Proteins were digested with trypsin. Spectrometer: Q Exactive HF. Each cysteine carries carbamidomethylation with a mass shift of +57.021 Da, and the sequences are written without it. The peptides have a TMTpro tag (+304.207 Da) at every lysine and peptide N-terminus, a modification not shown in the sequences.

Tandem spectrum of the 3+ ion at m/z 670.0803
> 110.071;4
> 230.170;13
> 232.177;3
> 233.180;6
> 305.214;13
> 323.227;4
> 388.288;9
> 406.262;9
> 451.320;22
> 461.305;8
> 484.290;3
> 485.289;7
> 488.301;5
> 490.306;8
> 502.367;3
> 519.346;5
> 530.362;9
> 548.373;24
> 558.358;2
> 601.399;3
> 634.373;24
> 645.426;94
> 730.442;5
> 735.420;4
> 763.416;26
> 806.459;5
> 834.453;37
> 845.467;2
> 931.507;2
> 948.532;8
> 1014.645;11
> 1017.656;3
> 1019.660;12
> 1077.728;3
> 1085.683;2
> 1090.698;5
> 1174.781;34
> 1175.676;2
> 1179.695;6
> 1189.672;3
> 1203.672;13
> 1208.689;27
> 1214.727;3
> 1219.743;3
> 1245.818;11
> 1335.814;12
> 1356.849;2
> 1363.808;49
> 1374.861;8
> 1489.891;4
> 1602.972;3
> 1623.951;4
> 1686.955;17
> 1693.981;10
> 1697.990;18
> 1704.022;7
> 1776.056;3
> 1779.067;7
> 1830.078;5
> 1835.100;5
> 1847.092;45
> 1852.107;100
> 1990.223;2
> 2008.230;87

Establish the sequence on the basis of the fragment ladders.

The precursor at m/z 670.0803 with charge 3+ has a neutral mass of 2007.219 Da.

With water plus a proton (19.018) as the starting point, the y ladder from the C-terminus reads:
y1 451.320: +432.302 = K(+304.21)
y2 548.373: +97.053 = P
y3 645.426: +97.053 = P
y4 1077.728: +432.302 = K(+304.21)
y5 1174.781: +97.053 = P
y6 1245.818: +71.037 = A
y7 1374.861: +129.043 = E
y8 1489.891: +115.030 = D
y9 1602.972: +113.081 = L/I
From the end of the y ladder to the whole peptide (MH+): 405.25 = T with the terminal +304.21

Take a proton (1.007) as the start and read the b series from the N-terminus:
b1 406.262: +405.255 = T with the terminal +304.21
b2 519.346: +113.084 = L/I
b3 634.373: +115.027 = D
b4 763.416: +129.043 = E
b5 834.453: +71.037 = A
b6 931.507: +97.054 = P
b7 1363.808: +432.301 = K(+304.21)
Subtract the last b ion from the whole peptide (MH+, less water): 626.41 = residues left unassigned

The matched peptide reads TLDEAPKPPK and has a calculated mass of 2007.219 Da. Telling L from I takes more than these masses.

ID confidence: high, 99%
Identified fragments:
645.426: y3
2008.230: precursor
1363.808: b7
834.453: b5
1174.781: y5
763.416: b4
548.373: y2
634.373: b3
451.320: y1
305.214: tag ion
1335.814: a7
1245.818: y6
406.262: b1
530.362: y2-H2O
1374.861: y7
806.459: a5
519.346: b2
730.442: internal-EAPK
735.420: a4
1489.891: y8
601.399: internal-APK
1602.972: y9
1077.728: y4
1356.849: y7-H2O
931.507: b6